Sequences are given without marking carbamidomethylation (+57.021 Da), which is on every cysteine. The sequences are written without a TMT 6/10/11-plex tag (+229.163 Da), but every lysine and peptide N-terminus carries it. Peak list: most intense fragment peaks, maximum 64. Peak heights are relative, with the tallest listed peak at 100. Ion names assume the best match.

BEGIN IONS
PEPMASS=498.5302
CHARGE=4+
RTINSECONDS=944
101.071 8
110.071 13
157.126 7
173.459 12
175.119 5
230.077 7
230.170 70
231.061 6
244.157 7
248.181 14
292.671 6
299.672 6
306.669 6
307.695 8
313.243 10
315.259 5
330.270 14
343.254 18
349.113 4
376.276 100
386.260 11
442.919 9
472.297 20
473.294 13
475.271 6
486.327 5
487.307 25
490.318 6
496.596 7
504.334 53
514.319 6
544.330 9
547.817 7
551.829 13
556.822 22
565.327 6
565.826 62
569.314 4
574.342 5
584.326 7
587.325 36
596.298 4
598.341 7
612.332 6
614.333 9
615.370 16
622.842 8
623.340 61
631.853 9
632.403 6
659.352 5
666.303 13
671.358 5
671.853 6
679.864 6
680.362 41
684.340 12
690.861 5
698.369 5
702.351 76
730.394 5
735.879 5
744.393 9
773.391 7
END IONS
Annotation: 101.071 Q immonium, 230.077 int DN, 230.170 tag ion, 231.061 int DD, 244.157 y2-NH3++, 315.259 a1+, 343.254 b1+, 376.276 y1+, 472.297 b2+, 473.294 int KD, 486.327 y2-H2O+, 487.307 y2-NH3+, 504.334 y2+, 544.330 int DAK, 556.822 b6-H2O++, 565.826 b6++, 569.314 b3-H2O+, 587.325 b3+, 614.333 b7-H2O++, 615.370 y3-NH3+, 623.340 b7++, 659.352 int DDAK, 671.358 b8-H2O++, 671.853 b8-NH3++, 680.362 b8++, 684.340 b4-H2O+, 702.351 b4+, 735.879 b9-NH3++, 744.393 b9++, 773.391 b5+
Possible sequences:
- LEDDAKDNQQK, probability 0.99
Mods: only the fixed ones; Formula: C76[13C]12H146N19[15N]3O29; Calculated monoisotopic mass: 1990.0940 Da; Precursor error: -1.1 ppm; Bond coverage: 10 of 10; Protein: Cytoplasmic dynein 1 heavy chain 1 (DYNC1H1, Q14204); Order taken from the database: none

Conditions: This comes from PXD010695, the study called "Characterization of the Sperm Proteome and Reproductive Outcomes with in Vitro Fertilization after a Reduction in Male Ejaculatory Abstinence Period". Derived from Homo sapiens. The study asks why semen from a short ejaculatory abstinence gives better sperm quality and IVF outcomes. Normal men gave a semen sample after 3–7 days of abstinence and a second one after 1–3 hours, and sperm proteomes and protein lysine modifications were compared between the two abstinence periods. Recorded for this sample: material: sperm from semen; clinical group: normal. The digesting enzyme was trypsin. Recorded with HCD fragmentation (instrument: Orbitrap Fusion).